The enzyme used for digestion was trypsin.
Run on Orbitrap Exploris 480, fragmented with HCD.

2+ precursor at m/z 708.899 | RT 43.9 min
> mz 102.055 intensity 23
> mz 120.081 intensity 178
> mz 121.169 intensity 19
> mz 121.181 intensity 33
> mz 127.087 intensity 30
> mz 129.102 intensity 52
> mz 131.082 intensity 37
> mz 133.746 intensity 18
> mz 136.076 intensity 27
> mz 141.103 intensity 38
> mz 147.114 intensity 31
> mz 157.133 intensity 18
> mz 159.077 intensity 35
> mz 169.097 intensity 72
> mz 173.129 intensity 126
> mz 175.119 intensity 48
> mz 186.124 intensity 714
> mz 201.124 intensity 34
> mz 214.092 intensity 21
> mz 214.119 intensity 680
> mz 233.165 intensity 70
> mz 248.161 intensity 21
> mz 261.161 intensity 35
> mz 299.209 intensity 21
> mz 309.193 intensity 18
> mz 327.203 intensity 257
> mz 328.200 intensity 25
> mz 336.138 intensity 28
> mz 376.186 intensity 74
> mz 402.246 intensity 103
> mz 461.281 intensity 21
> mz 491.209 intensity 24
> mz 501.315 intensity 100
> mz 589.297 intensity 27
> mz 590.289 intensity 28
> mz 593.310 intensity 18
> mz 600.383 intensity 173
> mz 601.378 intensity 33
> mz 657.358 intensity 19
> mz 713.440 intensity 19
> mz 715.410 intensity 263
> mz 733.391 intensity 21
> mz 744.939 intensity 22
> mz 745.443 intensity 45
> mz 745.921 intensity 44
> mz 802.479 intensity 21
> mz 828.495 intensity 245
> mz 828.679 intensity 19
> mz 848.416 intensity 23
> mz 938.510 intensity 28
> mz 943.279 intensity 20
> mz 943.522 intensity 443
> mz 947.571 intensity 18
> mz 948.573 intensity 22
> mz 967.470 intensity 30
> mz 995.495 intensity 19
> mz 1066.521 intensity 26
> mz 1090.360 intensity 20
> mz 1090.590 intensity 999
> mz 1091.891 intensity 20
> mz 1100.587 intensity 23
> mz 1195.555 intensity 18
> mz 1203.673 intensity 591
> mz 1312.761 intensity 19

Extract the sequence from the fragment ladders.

The precursor m/z of 708.899 at charge 2+ translates to a neutral mass of 1415.783 Da.

y series | from C-terminus | start H2O + H+ (19.018):
y1 175.119: +156.101 = R
y? 402.246: +227.127 = maybe A + R, or L/I + N, or Q + V; order not shown
y? 501.315: +99.069 = V
y? 600.383: +99.068 = V
y? 715.410: +115.027 = D
y? 828.495: +113.085 = L/I
y? 943.522: +115.027 = D
y? 1090.590: +147.068 = F
y? 1203.673: +113.083 = L/I
MH+ exceeds the last y ion by 213.12, corresponding to maybe G + R, or N + V; order not shown

Start at 1.007 (a proton) and follow the b series from the N-terminus:
b2 214.119: +213.112 = maybe G + R, or N + V; order not shown
b3 327.203: +113.084 = L/I
b5 589.297: +262.094 = maybe D + F, or M + M; order not shown

What the steps support is [gap 213.112]LFDLDVV[gap 227.127]R; they leave the rest open. Leu and Ile weigh the same, so both are written L.

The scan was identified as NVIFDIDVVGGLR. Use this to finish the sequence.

Gap 213.112 -> NV (213.111)
Gap 227.127 -> GGL (227.127)
The whole peptide comes to 1415.777 Da, against 1415.783 measured.

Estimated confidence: secure, 99%
Interpreted peaks:
y1: 175.119
y4: 402.246
y5: 501.315
y6: 600.383
y7: 715.410
y8: 828.495
y9: 943.522
y10: 1090.590
y11: 1203.673
b2: 214.119
b3: 327.203
b5: 589.297
y3-NH3: 328.200
b3-H2O: 309.193
a2: 186.124
a3: 299.209
internal-IF-CO: 233.165
internal-IF: 261.161
internal-IFD: 376.186
immonium F: 120.081